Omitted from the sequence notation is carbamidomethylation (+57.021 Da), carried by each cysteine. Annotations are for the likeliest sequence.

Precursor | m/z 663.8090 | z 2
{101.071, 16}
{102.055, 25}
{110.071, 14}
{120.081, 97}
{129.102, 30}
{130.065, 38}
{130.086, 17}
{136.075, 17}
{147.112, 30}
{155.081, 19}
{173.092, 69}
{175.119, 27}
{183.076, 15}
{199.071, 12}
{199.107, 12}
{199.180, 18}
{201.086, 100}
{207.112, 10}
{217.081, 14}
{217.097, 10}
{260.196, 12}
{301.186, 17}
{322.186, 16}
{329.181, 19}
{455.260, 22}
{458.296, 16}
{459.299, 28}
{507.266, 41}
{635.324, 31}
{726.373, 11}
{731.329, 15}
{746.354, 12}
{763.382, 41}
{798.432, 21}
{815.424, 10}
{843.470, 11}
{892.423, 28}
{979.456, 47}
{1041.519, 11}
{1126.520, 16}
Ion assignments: y1+ +R at 175.119; y2+ +F at 322.186; y4+ +GQ at 507.266; y5+ +Q at 635.324; y6+ +Q at 763.382; y7+ +E at 892.423; y8+ +S at 979.456; y9+ +F at 1126.520; b2+ +EA at 201.086; y6-NH3+ at 746.354; b2-H2O+ at 183.076; a1+ at 102.055; a2+ at 173.092; internal SE-H2O at 199.071; internal SE at 217.081; imm(Q) at 101.071; imm(F) at 120.081
Interpretation: EAFSEQQGQFR
Match confidence: 0.99
Other candidates: none
Modified residues: none; Formula: C57H83N17O20; Calculated mass: 1325.6000 Da; Matched intensity: 60%; Bond coverage: 8 of 10; Protein match: Golgin B1 (golgb1, A0A671VXN4); Residues: 891-901; Observed mass: 1325.603 Da

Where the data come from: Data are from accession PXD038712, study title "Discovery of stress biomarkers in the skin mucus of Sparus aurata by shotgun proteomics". Biological source: Sparus aurata. Conditions of this sample: material: skin mucus; treatment: hypoxia. Digestion enzyme: trypsin. These spectra were measured on Q Exactive.